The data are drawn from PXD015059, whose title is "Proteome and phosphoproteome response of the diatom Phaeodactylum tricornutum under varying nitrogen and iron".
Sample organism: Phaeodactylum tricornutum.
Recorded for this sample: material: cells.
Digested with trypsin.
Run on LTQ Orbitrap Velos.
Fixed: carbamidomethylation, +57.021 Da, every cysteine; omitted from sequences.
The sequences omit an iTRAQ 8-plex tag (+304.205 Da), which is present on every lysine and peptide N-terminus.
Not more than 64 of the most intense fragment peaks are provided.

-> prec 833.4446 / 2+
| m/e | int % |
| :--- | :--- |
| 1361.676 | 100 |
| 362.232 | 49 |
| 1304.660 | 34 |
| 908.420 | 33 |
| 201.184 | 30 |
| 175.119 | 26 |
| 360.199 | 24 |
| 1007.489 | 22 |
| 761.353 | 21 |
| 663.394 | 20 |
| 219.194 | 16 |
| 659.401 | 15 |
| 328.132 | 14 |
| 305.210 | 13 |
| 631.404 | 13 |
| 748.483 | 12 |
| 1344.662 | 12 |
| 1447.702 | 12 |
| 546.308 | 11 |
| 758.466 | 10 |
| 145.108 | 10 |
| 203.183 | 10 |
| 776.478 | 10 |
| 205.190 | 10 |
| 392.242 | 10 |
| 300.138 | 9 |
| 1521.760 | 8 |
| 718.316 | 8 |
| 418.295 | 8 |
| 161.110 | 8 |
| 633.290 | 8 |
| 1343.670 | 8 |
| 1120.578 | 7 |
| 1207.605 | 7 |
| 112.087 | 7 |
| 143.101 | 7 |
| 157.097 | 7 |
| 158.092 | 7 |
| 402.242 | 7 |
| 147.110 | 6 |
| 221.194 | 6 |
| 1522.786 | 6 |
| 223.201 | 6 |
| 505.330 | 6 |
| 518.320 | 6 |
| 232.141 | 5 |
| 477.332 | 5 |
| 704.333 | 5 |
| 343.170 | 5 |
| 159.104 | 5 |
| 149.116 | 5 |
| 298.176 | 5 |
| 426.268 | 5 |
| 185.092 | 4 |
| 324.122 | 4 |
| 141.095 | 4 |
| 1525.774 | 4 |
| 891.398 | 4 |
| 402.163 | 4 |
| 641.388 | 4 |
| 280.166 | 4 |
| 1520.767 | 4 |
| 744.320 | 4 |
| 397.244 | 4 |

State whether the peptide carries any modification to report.
None.

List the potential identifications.
GPSLVFGASGEQGR
P(correct): 99%

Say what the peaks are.
175.119 → y1 +R
232.141 → y2 +G
360.199 → y3 +Q
633.290 → y6 +SGE
704.333 → y7 +A
761.353 → y8 +G
908.420 → y9 +F
1007.489 → y10 +V
1120.578 → y11 +L
1207.605 → y12 +S
1304.660 → y13 +P
362.232 → b1 +G
659.401 → b4 +PSL
758.466 → b5 +V
158.092 → y1-NH3
343.170 → y3-NH3
744.320 → y8-NH3
891.398 → y9-NH3
641.388 → b4-H2O
518.320 → a3
631.404 → a4
157.097 → int(PS-CO)
185.092 → int(PS)
280.166 → int(PSL-H2O)
298.176 → int(PSL)
397.244 → int(PSLV)
402.163 → int(SGEQ)
112.087 → imm(R-NH3)
305.210 → tag ion

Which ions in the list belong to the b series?
b1, b4 and b5.

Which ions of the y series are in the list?
y1, y2, y3, y6, y7, y8, y9, y10, y11, y12 and y13.